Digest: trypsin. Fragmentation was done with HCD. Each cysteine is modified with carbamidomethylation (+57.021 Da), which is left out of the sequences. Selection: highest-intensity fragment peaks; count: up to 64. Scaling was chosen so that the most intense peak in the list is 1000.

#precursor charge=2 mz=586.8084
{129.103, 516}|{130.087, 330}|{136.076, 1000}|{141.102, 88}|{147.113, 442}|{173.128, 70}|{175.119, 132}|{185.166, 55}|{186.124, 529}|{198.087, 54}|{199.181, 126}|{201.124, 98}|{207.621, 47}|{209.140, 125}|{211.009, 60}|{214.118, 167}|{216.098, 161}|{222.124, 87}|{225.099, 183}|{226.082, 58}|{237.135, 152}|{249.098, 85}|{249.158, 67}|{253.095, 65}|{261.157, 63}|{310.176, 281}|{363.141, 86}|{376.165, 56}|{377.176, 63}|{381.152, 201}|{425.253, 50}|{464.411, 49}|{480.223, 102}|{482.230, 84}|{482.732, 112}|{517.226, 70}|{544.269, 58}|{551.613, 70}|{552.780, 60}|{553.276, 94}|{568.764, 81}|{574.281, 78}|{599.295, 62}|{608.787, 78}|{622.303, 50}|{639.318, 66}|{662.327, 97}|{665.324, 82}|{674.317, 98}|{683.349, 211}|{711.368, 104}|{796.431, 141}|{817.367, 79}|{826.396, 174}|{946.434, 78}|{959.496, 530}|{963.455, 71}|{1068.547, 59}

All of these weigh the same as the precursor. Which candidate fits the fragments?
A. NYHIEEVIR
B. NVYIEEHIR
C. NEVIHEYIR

B

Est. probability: 95%
Explained peaks: 136.08 Imm-Y, 959.50 y7, 186.12 a2, 683.35 y5, 214.12 b2, 796.43 y6, 175.12 y1, 377.18 b3
Probable co-eluting peptide: NEHVISLHDTSNVYK [z=3] - 147.11 y1, 310.18 y2, 381.15 b3, 480.22 b4, 711.37 y6, 826.40 y7, 963.46 y8